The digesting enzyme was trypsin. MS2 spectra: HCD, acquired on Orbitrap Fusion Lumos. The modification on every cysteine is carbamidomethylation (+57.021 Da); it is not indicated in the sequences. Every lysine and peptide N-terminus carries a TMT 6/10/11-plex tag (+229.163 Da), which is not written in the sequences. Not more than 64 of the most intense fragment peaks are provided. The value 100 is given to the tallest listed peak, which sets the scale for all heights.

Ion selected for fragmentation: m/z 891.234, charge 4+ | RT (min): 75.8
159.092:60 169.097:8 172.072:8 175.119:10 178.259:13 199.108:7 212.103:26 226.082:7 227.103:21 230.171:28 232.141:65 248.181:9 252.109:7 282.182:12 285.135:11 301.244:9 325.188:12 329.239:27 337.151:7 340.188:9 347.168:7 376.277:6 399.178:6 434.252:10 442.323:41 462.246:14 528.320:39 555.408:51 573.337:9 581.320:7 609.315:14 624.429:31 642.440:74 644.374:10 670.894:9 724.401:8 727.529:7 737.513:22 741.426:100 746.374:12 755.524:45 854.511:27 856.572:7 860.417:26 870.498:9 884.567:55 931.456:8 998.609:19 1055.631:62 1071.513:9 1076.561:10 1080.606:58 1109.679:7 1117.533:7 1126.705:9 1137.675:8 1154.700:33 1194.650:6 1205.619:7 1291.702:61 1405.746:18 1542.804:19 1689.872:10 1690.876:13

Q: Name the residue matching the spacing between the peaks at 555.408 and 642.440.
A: The peaks are 87.032 apart, matching serine (S) with residue mass 87.032.

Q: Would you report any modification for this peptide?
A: No modification to report.

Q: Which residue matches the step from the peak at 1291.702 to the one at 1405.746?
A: The gap equals 114.044 and corresponds to asparagine (N), which has a residue mass of 114.043.

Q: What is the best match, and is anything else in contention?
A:
* VLLSLENGVWAPNLHFHNPNPEIPALLDGR (confident)

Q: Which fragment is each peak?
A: 175.119 y1, 232.141 y2, 347.168 y3, 573.337 y5, 644.374 y6, 741.426 y7, 854.511 y8, 1080.606 y10, 1194.650 y11, 1291.702 y12, 1405.746 y13, 1542.804 y14, 1689.872 y15, 329.239 b1, 442.323 b2, 555.408 b3, 642.440 b4, 755.524 b5, 884.567 b6, 998.609 b7, 1055.631 b8, 1154.700 b9, 724.401 y7-NH3, 624.429 b4-H2O, 737.513 b5-H2O, 1137.675 b9-NH3, 301.244 a1, 727.529 a5, 856.572 a6, 1126.705 a9, 169.097 internal-AP, 172.072 internal-NG, 199.108 internal-PE-CO, 212.103 internal-PN, 227.103 internal-PE, 252.109 internal-HN, 282.182 internal-IPA, 285.135 internal-HF, 325.188 internal-PNL, 340.188 internal-PEI, 399.178 internal-FHN, 462.246 internal-PNLH, 609.315 internal-PNLHF, 746.374 internal-PNLHFH, 159.092 immonium W, 230.171 whole tag, 1690.876 y15 iso1

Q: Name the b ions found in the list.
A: b1, b2, b3, b4, b5, b6, b7, b8 and b9.

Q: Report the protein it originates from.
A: Fatty acid synthase (Fasn, G3GXD7), residues 344 to 373; number of other genes with the same peptide: 1.